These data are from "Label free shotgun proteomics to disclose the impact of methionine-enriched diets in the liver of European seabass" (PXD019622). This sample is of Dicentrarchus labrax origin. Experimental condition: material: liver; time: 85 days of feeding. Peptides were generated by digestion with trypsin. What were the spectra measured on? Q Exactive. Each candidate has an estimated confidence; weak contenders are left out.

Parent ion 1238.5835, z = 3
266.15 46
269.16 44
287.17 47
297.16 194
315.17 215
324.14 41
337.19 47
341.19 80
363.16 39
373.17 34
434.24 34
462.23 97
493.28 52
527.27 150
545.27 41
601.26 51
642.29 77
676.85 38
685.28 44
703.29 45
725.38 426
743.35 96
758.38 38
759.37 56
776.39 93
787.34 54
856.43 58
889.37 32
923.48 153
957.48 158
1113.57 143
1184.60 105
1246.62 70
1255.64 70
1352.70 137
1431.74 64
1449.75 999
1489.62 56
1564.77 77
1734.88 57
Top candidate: NTVFTNVGETSDGGVWWEGLDPPAAGVTLTDWHGK (highly likely, 90%)
Mods: none | Monoisotopic mass: 3712.7434 Da | Matched intensity: 87% | Bond coverage: 16 of 34 | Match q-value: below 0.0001 | Protein: phosphoenolpyruvate carboxykinase (GTP) (pck2, A0A8C4DW15) | Residues: 384-418 | Protein's organism: Dicentrarchus labrax | Precursor neutral mass: 3712.729 Da | Order not shown by the fragments: N1-V3, T5-V7, G8-E18, G19-L20, G26-V27, H33-K35
Peaks accounted for:
266.15 46 internal PPA
269.16 44 ?
287.17 47 a3
297.16 194 b3-H2O
315.17 215 b3
324.14 41 internal WH
337.19 47 internal PPAA
341.19 80 y3
363.16 39 internal FTN
373.17 34 ?
434.24 34 a4
462.23 97 b4
493.28 52 internal PPAAGV
527.27 150 y4
545.27 41 b5-H2O
601.26 51 ?
642.29 77 y5
676.85 38 y13²⁺
685.28 44 ?
703.29 45 ?
725.38 426 y14²⁺
743.35 96 y6
758.38 38 b7-H2O
759.37 56 b7-NH3
776.39 93 b7
787.34 54 ?
856.43 58 y7
889.37 32 ?
923.48 153 ?
957.48 158 y8
1113.57 143 y10
1184.60 105 y11
1246.62 70 ?
1255.64 70 y12
1352.70 137 y13
1431.74 64 y14-H2O
1449.75 999 y14
1489.62 56 ?
1564.77 77 y15
1734.88 57 y17